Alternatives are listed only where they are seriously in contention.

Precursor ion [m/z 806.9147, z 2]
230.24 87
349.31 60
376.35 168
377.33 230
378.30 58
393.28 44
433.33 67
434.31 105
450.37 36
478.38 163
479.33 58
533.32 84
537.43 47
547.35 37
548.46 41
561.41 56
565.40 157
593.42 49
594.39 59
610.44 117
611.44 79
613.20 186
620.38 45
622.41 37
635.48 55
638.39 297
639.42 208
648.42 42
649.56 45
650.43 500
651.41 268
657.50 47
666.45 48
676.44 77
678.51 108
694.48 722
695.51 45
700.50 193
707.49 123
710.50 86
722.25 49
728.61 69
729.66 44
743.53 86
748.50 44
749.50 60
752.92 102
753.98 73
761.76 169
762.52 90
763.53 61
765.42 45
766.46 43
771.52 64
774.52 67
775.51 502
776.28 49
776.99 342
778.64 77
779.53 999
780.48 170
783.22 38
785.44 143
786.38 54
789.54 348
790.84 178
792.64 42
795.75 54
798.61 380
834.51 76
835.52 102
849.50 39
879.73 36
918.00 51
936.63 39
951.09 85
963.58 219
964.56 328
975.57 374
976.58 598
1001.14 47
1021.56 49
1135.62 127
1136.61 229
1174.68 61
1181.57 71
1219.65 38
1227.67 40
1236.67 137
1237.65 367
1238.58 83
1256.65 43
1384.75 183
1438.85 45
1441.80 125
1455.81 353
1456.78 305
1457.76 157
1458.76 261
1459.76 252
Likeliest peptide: (+229.16)-FTC(+57.02)PVEGC(+57.02)GK(+229.16)
Estimated confidence: very high, 99%
Monoisotopic mass: 1611.8155 Da
Mass error: -0.4 ppm
Explained intensity: 34%
Bond coverage: 8 of 9
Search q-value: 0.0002
Protein match: Zinc finger protein ZXDC (ZXDC, Q2QGD7)
Location: 388-397
Peak identities: 349.31 a1 | 376.35 y1 | 377.33 b1 | 378.30 b1 M+1 | 433.33 y2 | 450.37 a2 | 478.38 b2 | 479.33 b2 M+1 | 593.42 y3 | 610.44 a3 | 620.38 b3-H2O | 638.39 b3 | 650.43 y4 | 651.41 y4 M+1 | 707.49 a4 | 779.53 y5 | 780.48 y5 M+1 | 834.51 b5 | 963.58 b6 | 975.57 y7 | 1135.62 y8 | 1236.67 y9 | 1237.65 b9 | 1238.58 b9 M+1

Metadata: The sample was prepared from Homo sapiens. Conditions of this sample: run type: fraction series; strain: Jurkat; material: cells; health: T-cell acute lymphoblastic leukemia cell line; time: 4 hours; tmt channels: vehicle (DMSO) x3, ALV1 1 µM, ALV2 1 µM; fraction: 15. Cleavage enzyme: trypsin. Instrument: Orbitrap Fusion Lumos; fragmentation: CID. Fragment tolerance: 0.5 m/z.